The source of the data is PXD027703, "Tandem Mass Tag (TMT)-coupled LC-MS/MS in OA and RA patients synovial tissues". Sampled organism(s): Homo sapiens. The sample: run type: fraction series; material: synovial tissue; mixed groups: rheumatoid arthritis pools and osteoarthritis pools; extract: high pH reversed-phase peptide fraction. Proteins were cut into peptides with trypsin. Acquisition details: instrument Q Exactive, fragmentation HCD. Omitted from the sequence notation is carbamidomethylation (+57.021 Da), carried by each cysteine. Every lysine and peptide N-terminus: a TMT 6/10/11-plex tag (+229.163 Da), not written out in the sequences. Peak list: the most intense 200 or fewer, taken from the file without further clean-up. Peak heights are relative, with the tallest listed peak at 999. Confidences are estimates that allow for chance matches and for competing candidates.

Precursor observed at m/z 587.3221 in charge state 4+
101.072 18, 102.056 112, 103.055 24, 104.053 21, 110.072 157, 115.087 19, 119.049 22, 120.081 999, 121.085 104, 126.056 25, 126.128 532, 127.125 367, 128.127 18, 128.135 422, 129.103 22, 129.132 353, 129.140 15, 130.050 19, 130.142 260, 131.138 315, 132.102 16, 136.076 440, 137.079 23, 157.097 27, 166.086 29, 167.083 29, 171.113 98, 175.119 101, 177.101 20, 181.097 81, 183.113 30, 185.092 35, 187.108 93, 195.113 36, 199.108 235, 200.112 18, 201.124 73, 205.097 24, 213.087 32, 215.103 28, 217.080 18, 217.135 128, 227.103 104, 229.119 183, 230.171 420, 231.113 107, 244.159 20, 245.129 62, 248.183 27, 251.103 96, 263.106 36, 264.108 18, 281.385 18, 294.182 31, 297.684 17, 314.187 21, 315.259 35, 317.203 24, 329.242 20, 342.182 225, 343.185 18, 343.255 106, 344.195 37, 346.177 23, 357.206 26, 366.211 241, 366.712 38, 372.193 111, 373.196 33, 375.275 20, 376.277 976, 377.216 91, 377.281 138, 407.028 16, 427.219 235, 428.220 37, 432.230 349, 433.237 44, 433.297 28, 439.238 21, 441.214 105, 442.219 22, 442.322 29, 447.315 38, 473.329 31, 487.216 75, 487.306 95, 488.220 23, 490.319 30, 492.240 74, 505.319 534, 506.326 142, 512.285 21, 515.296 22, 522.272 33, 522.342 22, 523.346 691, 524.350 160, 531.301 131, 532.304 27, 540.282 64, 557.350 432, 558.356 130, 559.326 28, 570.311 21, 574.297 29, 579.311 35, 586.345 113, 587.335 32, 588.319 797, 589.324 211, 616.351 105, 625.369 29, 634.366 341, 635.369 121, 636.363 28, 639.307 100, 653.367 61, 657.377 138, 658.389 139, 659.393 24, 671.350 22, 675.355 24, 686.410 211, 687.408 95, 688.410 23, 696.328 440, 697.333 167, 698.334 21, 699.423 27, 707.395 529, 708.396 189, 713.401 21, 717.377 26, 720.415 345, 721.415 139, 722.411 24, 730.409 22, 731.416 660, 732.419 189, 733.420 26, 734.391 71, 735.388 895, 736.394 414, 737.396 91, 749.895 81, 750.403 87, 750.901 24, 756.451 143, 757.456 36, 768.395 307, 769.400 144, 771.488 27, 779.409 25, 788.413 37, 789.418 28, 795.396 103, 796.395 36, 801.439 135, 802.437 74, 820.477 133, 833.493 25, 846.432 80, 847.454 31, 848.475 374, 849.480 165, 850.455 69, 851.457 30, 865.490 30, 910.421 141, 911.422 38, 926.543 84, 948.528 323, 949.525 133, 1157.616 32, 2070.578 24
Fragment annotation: 102.056 (imm(E)), 120.081 (imm(F)), 121.085 (imm(F) M+1), 126.128 (reporter), 127.125 (reporter), 128.127 (reporter), 128.135 (reporter), 129.132 (reporter), 129.140 (reporter), 130.142 (reporter), 131.138 (reporter), 230.171 (whole tag), 244.159 (y(2)-H2O++), 317.203 (b(1)), 342.182 (internal-PPF), 343.185 (internal-PPF M+1), 346.177 (internal-FPT), 357.206 (y(4)-H2O++), 366.211 (y(4)++), 366.712 (y(4)++ M+1), 376.277 (y(1)), 377.281 (y(1) M+1), 427.219 (internal-PTLD), 428.220 (internal-PTLD M+1), 432.230 (b(2)), 433.237 (b(2) M+1), 439.238 (internal-PPFP), 487.306 (y(2)-H2O), 505.319 (y(2)), 506.326 (y(2) M+1), 522.272 (y(7)-NH3++), 531.301 (b(3)), 532.304 (b(3) M+1), 540.282 (internal-PPFPT), 570.311 (b(4)-H2O), 579.311 (y(8)++), 616.351 (y(3)-H2O), 634.366 (y(3)), 635.369 (y(3) M+1), 653.367 (internal-PPFPTL), 707.395 (a(5)), 708.396 (a(5) M+1), 713.401 (y(4)-H2O), 717.377 (b(5)-H2O), 731.416 (y(4)), 732.419 (y(4) M+1), 733.420 (y(4) M+2), 735.388 (b(5)), 736.394 (b(5) M+1), 737.396 (b(5) M+2), 820.477 (a(6)), 848.475 (b(6)), 849.480 (b(6) M+1), 1157.616 (y(8))
Suggested sequence: SDVGFLPPFPTLDPEEK
Probability: 99%
Modifications: only the fixed ones | Molecular formula: C104[13C]8H170N20[15N]2O32 | Calculated mass: 2345.2561 Da | Precursor mass error: +1.4 ppm | Bond coverage: 10 of 16 | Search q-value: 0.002 | From protein: Afamin (AFM, P43652) | Location: 131-147 | Protein's organism: Homo sapiens | Neutral mass: 2345.259 Da | Order not fixed by the main ion series: G4-F5, P7-F9, P10-D13